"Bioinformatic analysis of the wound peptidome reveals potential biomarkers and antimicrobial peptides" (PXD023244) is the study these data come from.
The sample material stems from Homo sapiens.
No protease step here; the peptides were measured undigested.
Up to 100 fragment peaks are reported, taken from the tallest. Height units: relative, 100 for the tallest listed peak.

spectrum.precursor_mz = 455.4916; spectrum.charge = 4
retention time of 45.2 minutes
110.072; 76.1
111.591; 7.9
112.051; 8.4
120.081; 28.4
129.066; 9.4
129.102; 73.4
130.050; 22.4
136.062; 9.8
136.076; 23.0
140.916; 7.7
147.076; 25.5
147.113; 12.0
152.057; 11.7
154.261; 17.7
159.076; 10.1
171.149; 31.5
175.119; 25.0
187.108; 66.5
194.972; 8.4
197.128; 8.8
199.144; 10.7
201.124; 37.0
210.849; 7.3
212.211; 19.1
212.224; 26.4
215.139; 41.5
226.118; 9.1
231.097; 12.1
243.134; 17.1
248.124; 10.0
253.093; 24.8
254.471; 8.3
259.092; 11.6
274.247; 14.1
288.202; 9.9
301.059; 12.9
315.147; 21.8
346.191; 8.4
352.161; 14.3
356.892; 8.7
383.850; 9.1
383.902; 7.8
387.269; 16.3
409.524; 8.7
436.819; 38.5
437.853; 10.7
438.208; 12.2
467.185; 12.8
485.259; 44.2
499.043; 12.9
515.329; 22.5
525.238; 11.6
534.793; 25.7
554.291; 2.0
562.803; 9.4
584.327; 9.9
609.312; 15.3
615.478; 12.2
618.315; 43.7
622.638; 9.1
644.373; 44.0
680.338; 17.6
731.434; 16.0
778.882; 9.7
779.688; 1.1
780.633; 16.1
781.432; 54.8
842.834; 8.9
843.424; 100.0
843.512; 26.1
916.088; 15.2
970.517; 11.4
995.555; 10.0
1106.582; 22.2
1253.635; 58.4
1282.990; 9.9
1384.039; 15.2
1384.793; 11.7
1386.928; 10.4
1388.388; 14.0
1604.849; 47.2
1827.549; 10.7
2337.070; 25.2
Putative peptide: DVHDGKVVSTHEQVLR
Confidence in the match: 99%
Lower-ranked matches: none in contention
Modifications: none
Molecular formula: C77H127N25O26
Species: Homo sapiens
Neutral mass: 1817.937 Da
Peak identities: {"110.072": "Imm-H", "187.108": "a2", "781.432": "y6", "1604.849": "y14", "485.259": "y8^2+", "644.373": "y5", "534.793": "y9^2+", "175.119": "y1", "515.329": "y4", "387.269": "y3", "352.161": "b3", "467.185": "b4", "438.208": "int(HDGK)", "288.202": "y2", "584.327": "y10^2+"}